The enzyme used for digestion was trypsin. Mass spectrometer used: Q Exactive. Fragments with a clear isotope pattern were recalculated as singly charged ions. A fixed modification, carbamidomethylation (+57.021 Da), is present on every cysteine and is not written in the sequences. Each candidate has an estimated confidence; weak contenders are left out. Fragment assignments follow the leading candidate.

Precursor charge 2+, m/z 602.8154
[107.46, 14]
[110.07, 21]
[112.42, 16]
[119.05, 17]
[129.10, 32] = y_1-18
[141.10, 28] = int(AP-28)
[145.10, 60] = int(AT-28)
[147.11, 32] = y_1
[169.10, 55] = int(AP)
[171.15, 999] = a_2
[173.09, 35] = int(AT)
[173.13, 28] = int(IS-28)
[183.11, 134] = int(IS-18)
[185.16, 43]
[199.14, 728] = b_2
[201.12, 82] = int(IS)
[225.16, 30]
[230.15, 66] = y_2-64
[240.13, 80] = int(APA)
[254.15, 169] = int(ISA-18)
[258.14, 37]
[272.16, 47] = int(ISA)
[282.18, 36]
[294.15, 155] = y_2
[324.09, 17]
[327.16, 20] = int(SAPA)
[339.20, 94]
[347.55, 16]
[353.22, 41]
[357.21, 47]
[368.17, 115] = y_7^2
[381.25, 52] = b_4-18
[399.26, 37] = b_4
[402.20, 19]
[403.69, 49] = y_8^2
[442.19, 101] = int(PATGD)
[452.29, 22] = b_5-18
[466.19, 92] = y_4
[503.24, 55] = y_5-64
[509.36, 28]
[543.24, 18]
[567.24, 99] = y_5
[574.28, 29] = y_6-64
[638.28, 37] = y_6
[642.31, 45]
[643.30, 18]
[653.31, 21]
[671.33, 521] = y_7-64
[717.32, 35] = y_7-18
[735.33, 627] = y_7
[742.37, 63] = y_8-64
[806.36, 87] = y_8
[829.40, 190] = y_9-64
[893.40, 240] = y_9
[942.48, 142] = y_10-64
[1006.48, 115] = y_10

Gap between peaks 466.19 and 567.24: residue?
The match is threonine (T): gap 101.05, residue mass 101.05.

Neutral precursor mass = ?
1203.616 Da, obtained as 2 × (m/z − 1.00728).

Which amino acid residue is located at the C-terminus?
That is lysine (K).

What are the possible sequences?
1. VVISAPATGDM[+15.9949]K, probability 0.99